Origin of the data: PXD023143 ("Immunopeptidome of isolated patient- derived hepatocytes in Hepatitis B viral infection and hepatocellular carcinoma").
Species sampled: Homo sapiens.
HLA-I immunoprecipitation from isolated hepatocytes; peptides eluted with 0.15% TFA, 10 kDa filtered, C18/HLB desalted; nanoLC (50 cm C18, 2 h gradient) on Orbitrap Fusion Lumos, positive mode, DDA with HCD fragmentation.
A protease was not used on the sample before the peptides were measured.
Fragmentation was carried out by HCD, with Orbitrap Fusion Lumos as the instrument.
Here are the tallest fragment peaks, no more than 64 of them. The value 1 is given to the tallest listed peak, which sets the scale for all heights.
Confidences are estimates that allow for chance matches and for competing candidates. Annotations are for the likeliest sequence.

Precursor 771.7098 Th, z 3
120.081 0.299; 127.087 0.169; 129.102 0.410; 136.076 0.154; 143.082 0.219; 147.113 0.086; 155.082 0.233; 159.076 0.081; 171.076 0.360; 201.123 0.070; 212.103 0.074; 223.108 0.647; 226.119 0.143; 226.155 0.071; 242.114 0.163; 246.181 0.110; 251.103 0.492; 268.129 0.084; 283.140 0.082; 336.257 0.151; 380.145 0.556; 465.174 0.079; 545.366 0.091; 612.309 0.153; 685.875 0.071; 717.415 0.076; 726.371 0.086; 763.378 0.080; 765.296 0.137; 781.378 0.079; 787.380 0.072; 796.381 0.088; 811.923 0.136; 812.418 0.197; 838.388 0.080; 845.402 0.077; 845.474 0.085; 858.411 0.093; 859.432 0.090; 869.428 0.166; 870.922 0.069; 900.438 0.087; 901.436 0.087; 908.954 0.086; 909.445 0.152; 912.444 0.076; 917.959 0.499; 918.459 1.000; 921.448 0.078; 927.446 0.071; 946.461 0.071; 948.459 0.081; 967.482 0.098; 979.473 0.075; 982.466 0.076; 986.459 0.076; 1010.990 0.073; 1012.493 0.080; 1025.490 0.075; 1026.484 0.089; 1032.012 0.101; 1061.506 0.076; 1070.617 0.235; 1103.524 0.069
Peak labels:
y1-H2O 129.102
Y immonium 136.076
y1 147.113
a2 223.108
y2 246.181
b2 251.103
b3 380.145
internal PDHD 465.174
y5 545.366
y13++ 685.875
y7 717.415
internal PDHDNW 765.296
y15++ 811.923
y15++ iso1 812.418
y9 845.474
y16++ 869.428
y17-H2O++ 908.954
y17-NH3++ 909.445
y17++ 917.959
y17++ iso1 918.459
y18++ 967.482
y19++ 1032.012
y11 1070.617
Ranked matches:
* SYEVPDHDNWPKGAGDLSVVK, 0.99
Error: +0.1 ppm
Share of listed intensity explained: 56%
Bond coverage: 12 of 20
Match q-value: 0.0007
Source protein: Peroxisomal trans-2-enoyl-CoA reductase (PECR, Q9BY49)
Taxon: Homo sapiens